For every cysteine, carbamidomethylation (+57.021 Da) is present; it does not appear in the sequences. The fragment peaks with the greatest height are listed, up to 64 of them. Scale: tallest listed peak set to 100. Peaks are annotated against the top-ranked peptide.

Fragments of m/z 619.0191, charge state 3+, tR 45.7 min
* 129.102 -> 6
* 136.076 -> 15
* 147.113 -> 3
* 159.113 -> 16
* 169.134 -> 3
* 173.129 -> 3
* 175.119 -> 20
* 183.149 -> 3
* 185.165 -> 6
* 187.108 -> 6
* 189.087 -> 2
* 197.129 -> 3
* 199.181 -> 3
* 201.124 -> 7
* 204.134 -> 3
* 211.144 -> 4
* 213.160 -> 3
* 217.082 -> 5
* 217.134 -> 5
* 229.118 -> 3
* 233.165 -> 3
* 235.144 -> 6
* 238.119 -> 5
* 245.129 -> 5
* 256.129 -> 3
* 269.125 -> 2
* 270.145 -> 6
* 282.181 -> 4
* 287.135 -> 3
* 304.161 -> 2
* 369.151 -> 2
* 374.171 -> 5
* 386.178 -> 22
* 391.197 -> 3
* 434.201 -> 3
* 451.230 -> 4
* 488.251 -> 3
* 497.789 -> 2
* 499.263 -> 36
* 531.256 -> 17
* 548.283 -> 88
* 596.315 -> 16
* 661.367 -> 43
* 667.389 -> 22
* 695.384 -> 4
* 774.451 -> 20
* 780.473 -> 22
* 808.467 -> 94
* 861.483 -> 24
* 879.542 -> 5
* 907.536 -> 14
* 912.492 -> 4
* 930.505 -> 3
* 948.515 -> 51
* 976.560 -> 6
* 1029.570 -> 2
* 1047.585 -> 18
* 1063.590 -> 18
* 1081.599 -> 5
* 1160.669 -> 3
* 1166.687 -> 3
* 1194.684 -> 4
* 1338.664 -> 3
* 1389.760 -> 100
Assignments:
175.119  y1 +R
304.161  y2 +E
451.230  y3 +F
548.283  y4 +P
661.367  y5 +L
774.451  y6 +L
861.483  y7 +S
948.515  y8 +S
1047.585  y9 +V
1160.669  y10 +I
386.178  b3 +RND
499.263  b4 +I
596.315  b5 +P
695.384  b6 +V
808.467  b7 +I
907.536  b8 +V
497.789  b9^2 +S
1081.599  b10 +S
1194.684  b11 +L
287.135  y2-NH3
434.201  y3-NH3
531.256  y4-NH3
930.505  y8-H2O
1029.570  y9-H2O
369.151  b3-NH3
976.560  b9-H2O
1063.590  b10-H2O
667.389  a6
780.473  a7
879.542  a8
1166.687  a11
159.113  int(VS-CO)
169.134  int(PV-CO)
173.129  int(SL-CO)
183.149  int(IP-CO)
185.165  int(VI-CO)
187.108  int(VS)
197.129  int(PV)
201.124  int(SL)
211.144  int(IP)
213.160  int(VI)
217.134  int(PF-CO)
229.118  int(DI)
245.129  int(PF)
374.171  int(PFE)
Potential peptides:
- RNDIPVIVSSLLPFER	high, 99%
Chemical formula: C84H139N23O24 | Calculated mass: 1854.0363 Da | Error: -0.5 ppm | Share of listed intensity explained: 78% | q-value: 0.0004 | Protein match: Ribosome biogenesis protein TSR1, putative (PF3D7_1451900, Q8IKV7) | Position in protein: 711-726 | Order taken from the database: R1-D3

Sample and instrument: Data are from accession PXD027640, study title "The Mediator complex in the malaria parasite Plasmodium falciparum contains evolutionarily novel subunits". Sample from Plasmodium falciparum 3D7. Experimental condition: strain: 3D7; genotype: PfMed31 HA-tagged; treatment: bait: PfMed31-HA. The digest was prepared with trypsin. Spectrometer: Q Exactive.